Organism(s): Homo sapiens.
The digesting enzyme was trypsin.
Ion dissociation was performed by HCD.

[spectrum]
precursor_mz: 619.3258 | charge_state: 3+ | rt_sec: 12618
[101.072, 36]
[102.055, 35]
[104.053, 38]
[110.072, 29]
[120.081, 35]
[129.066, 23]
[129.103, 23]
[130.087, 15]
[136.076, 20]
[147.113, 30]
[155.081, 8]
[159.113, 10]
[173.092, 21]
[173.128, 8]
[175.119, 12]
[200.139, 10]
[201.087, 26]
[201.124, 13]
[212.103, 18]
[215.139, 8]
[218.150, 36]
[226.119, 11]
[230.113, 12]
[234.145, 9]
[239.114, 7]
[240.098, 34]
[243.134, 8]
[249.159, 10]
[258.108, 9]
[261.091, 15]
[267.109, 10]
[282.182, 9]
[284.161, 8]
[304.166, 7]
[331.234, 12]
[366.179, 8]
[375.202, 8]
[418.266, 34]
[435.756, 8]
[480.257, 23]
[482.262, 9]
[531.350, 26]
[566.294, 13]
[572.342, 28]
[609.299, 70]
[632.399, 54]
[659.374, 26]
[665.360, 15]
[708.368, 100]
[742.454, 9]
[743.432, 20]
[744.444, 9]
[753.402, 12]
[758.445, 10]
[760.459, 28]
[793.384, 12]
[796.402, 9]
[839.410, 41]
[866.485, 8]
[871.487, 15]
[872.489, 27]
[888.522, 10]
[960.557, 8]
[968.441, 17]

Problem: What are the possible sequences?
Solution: [Carbamyl]-SVLHEVMEQQTLSIAK - confident

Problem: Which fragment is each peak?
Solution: 101.07 imm(Q) | 102.06 imm(E) | 104.05 imm(M) | 110.07 imm(H) | 129.10 y1-H2O | 130.09 y1-NH3 | 147.11 y1 | 200.14 y2-H2O | 201.12 y2-NH3 | 212.10 b2-H2O | 215.14 internal TL | 218.15 y2 | 230.11 b2 | 239.11 internal HE-CO | 240.10 internal EQ-H2O | 258.11 internal EQ | 261.09 internal ME | 267.11 internal HE | 331.23 y3 | 366.18 internal HEV | 418.27 y4 | 435.76 y8-H2O^2+ | 480.26 b4 | 531.35 y5 | 566.29 y10-NH3^2+ | 609.30 b5 | 632.40 y6 | 708.37 b6 | 742.45 y7-H2O | 743.43 y7-NH3 | 760.46 y7 | 839.41 b7 | 871.49 y8-NH3 | 888.52 y8

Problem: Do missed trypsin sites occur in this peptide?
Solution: None.

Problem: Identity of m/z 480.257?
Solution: The ion b4 gives the peak at m/z 480.257; it corresponds to the first 4 residues (SVLH), charge 1+.

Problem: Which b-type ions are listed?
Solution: b2, b4, b5, b6 and b7.

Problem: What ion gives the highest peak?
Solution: Assignment for m/z 708.368: b6, i.e. the first 6 residues (SVLHEV), charge 1+.